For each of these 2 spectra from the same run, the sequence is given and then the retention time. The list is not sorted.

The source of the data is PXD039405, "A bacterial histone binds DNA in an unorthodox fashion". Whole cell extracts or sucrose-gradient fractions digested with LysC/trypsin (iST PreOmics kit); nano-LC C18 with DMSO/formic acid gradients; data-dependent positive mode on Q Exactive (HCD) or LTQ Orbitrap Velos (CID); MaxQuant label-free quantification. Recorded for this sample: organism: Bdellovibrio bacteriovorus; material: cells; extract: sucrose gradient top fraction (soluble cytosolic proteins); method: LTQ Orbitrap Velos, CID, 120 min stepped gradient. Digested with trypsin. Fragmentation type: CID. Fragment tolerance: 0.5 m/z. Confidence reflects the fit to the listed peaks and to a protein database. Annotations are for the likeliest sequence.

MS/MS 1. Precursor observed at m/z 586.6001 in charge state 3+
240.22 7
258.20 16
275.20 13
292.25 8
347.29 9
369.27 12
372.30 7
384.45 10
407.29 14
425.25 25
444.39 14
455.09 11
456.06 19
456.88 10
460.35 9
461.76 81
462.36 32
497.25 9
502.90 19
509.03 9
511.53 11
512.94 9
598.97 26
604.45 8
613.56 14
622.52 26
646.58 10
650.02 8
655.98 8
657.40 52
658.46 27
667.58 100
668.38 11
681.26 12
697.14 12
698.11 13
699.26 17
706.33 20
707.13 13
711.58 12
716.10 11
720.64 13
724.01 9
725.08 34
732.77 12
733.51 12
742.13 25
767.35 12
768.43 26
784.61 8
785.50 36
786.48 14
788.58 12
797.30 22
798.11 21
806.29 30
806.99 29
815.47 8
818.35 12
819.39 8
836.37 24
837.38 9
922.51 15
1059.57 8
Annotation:
m/z 347.29: y3 +AEK
m/z 657.40: y7
m/z 785.50: y8 +Q
m/z 922.51: y9 +H
m/z 461.76: y9^2
m/z 1059.57: y10 +H
m/z 598.97: y11^2 +H
m/z 667.58: y12^2 +H
m/z 725.08: y13^2 +D
m/z 425.25: b4
m/z 699.26: b6 +HH
m/z 836.37: b7 +H
m/z 622.52: b11^2
m/z 706.33: b13^2 +PA
m/z 742.13: b14^2 +A
m/z 806.29: b15^2 +E
m/z 768.43: y8-NH3
m/z 292.25: b3-H2O
m/z 681.26: b6-H2O
m/z 818.35: b7-H2O
m/z 258.20: y2-H2O or y5^2
m/z 658.46: y7 isotope
m/z 786.48: y8 isotope
m/z 819.39: b7-H2O isotope
m/z 837.38: b7 isotope
Best match: GDHDHHHHQAAPAAEK
Posterior probability: 99%
Recorded at 19.9 min

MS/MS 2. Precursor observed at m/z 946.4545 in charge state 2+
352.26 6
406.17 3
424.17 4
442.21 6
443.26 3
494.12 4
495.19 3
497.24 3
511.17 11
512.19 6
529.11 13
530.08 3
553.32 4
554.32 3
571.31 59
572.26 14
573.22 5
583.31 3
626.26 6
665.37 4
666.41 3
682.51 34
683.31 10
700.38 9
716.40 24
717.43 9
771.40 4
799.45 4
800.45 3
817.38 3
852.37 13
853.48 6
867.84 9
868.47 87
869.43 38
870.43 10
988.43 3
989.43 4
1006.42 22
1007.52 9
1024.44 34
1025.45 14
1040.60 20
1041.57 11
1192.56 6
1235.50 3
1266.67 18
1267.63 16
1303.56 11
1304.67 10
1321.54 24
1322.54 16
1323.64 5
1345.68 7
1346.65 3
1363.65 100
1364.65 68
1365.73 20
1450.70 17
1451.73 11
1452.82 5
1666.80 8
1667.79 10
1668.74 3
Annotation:
m/z 571.31: y6
m/z 700.38: y7 +E
m/z 771.40: y8 +A
m/z 868.47: y9 +P
m/z 1040.60: y11 +TA
m/z 1266.67: y13 +PE
m/z 1363.65: y14 +P
m/z 682.51: y14^2
m/z 1450.70: y15 +S
m/z 1666.80: y17 +SE
m/z 442.21: b4
m/z 529.11: b5 +S
m/z 626.26: b6 +P
m/z 852.37: b8 +PE
m/z 1024.44: b10 +TA
m/z 1192.56: b12 +PA
m/z 1321.54: b13 +E
m/z 553.32: y6-H2O
m/z 1345.68: y14-H2O
m/z 424.17: b4-H2O
m/z 511.17: b5-H2O
m/z 1006.42: b10-H2O
m/z 1303.56: b13-H2O
m/z 530.08: b5 isotope
m/z 572.26: y6 isotope
m/z 853.48: b8 isotope
m/z 869.43: y9 isotope
m/z 1007.52: b10-H2O isotope
m/z 1025.45: b10 isotope
m/z 1041.57: y11 isotope
m/z 1267.63: y13 isotope
m/z 1304.67: b13-H2O isotope
m/z 1322.54: b13 isotope
m/z 1364.65: y14 isotope
m/z 1451.73: y15 isotope
m/z 1667.79: y17 isotope
Best match: PQSESPPETAPAEPAQAGK
Posterior probability: 99%
Recorded at 53.0 min